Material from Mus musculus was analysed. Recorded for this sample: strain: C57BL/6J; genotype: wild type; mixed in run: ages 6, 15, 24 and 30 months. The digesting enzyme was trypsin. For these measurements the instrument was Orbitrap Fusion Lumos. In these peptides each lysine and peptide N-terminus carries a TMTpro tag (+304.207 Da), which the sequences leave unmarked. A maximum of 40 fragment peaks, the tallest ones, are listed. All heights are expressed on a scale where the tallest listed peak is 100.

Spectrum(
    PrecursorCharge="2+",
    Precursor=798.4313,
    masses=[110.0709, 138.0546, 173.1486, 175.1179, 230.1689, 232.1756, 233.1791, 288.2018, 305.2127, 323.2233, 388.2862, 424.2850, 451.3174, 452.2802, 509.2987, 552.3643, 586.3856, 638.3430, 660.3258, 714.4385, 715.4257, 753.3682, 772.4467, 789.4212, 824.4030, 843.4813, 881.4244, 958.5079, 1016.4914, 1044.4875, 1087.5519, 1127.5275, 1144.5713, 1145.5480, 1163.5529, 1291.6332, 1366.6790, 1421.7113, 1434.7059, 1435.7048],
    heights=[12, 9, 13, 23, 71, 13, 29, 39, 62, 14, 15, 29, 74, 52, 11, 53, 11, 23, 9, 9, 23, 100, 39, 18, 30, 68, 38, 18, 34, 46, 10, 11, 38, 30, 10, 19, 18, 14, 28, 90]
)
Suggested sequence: FGEDAGYTK
Confidence in the match: 99%
Modified residues: only the fixed ones; Elemental formula: C60[13C]14H112N12[15N]4O22; Precursor error: -0.5 ppm; Matched intensity: 62%; Bond coverage: 8 of 8; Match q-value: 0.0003; Taxon: Mus musculus
Interpreted peaks: 305.2127 (whole tag), 424.2850 (a1), 451.3174 (y1), 452.2802 (b1), 509.2987 (b2), 552.3643 (y2), 638.3430 (b3), 715.4257 (y3), 753.3682 (b4), 772.4467 (y4), 789.4212 (parent-H2O²⁺), 824.4030 (b5), 843.4813 (y5), 881.4244 (b6), 958.5079 (y6), 1016.4914 (a7), 1044.4875 (b7), 1087.5519 (y7), 1127.5275 (b8-H2O), 1144.5713 (y8)